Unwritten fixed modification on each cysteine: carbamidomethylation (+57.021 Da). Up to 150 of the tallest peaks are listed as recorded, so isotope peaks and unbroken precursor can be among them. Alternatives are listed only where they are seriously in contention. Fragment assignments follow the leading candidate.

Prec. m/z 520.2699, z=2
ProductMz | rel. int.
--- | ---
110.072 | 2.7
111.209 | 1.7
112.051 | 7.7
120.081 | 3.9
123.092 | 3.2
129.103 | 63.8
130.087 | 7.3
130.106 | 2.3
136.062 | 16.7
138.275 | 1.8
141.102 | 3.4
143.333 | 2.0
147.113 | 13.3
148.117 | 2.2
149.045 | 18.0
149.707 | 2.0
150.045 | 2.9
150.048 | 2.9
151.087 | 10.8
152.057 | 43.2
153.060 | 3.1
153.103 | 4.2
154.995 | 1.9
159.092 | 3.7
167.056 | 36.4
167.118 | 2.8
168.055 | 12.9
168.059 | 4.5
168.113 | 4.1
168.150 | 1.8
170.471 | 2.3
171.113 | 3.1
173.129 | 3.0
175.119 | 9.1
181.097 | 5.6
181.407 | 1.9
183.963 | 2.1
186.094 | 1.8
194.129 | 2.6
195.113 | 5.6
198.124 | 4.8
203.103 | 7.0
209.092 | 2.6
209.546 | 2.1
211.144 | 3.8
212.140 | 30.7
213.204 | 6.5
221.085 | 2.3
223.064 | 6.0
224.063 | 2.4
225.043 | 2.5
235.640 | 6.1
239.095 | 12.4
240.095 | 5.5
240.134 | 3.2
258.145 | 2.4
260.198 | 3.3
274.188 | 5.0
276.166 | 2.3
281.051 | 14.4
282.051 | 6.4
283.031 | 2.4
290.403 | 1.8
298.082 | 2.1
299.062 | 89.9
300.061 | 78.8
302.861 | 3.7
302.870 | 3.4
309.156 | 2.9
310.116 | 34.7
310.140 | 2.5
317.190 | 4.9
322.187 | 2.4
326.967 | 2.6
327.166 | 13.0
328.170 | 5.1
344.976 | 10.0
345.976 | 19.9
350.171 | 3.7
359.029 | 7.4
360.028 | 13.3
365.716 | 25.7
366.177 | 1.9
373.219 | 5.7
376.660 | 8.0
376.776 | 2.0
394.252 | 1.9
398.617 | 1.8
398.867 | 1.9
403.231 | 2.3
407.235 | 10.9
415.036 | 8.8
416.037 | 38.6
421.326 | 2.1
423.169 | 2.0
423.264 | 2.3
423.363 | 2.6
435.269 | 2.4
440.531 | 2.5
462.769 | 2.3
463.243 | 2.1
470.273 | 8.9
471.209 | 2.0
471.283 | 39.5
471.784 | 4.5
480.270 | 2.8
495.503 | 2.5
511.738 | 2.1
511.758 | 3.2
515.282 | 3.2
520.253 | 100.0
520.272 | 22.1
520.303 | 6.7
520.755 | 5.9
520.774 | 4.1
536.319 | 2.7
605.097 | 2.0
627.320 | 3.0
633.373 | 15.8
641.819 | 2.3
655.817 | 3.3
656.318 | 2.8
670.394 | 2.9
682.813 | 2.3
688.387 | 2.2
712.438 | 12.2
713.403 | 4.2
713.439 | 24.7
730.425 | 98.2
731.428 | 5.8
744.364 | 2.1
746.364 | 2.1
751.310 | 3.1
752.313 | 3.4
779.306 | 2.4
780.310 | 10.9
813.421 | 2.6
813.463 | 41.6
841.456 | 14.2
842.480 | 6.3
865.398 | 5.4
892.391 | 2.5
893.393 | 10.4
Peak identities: y1 +R = 175.119, y2 +F = 322.187, y3 +L = 435.269, y4 +T = 536.319, y5 +P = 633.373, y5 2+ = 317.190, y6 +P = 730.425, y6 2+ = 365.716, b2 +KT(ph) = 310.116, y6-NH3 = 713.403, y7-H3PO4 = 813.463, y7-H3PO4 2+ = 407.235, b2-H3PO4 = 212.140, p-H3PO4 2+ = 471.283, p-NH3 2+ = 511.758, p 2+ = 520.272, imm(F) = 120.081, p-H3PO4 2+ isotope = 471.784, p 2+ isotope = 520.774, y6 isotope = 731.428
Peptide call: KT(ph)PPTLFR, 99%
Modifications: phosphorylation on T2 | Mass error: -1.0 ppm | Matched intensity: 26% | Bonds covered: 6 of 7 | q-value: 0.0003 | Protein's organism: Homo sapiens | Measured neutral mass: 1038.525 Da | Residues whose order the peaks leave open: K1-T2

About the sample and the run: Sample origin: Homo sapiens. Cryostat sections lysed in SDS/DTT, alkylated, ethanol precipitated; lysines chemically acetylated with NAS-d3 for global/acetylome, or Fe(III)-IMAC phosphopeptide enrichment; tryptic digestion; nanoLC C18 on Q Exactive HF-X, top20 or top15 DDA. The sample: material: brain tissue, entorhinal cortex; clinical group: Alzheimer's disease (Braak stage III-IV); extract: Fe(III)-IMAC phosphopeptide enrichment. The proteins underwent trypsin digestion. Fragmentation was carried out by HCD.